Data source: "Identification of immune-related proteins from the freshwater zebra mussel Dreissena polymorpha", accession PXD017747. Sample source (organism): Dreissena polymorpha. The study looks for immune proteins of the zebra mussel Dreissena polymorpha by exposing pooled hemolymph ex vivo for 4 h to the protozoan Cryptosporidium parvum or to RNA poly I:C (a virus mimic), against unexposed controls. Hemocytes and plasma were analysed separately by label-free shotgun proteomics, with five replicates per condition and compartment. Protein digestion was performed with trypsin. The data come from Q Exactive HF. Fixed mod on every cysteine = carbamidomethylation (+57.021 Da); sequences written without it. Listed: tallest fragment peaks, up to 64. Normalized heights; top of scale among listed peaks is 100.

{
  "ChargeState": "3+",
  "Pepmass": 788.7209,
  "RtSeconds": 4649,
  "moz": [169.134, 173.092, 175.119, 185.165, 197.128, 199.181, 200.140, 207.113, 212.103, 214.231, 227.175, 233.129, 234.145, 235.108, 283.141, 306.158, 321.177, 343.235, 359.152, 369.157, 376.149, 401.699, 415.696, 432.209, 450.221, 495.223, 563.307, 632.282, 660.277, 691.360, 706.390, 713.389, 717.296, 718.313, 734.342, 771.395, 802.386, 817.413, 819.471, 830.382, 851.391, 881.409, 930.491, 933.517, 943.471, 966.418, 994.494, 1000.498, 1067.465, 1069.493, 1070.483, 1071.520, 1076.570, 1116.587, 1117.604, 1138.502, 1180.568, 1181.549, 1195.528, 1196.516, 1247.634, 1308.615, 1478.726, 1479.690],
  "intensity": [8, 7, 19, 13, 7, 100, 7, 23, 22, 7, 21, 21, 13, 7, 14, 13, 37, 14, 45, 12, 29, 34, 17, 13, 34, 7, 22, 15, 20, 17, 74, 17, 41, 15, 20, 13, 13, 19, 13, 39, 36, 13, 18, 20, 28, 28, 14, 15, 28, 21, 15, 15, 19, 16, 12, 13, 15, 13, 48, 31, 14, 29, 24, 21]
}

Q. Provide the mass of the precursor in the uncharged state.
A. Subtract 1.00728 from the m/z and multiply the result by 3: 2363.141 Da.

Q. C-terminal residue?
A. Lysine [K].

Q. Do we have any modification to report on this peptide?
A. No, nothing to report.

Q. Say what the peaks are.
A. y2 at 234.145; y3 at 321.177; y4 at 450.221; y5 at 563.307; y6 at 691.360; y7 at 851.391; y8 at 966.418; y9 at 1067.465; y10 at 1138.502; y11 at 1195.528; y12 at 1308.615; y14 at 1478.726; y19^2+ at 1069.493; b2 at 227.175; b8 at 943.471; y4-H2O at 432.209; a2 at 199.181; int. PYD at 376.149; int. PYDFH at 660.277; int. PYDFHG at 717.296

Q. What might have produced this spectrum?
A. LLPYDFHGILGATDCQIESSK (confidence 99%)

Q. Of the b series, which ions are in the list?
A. b2 and b8.

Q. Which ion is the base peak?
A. The ion a2 gives the peak at m/z 199.181; it corresponds to the first 2 residues (LL), charge 1+, minus CO.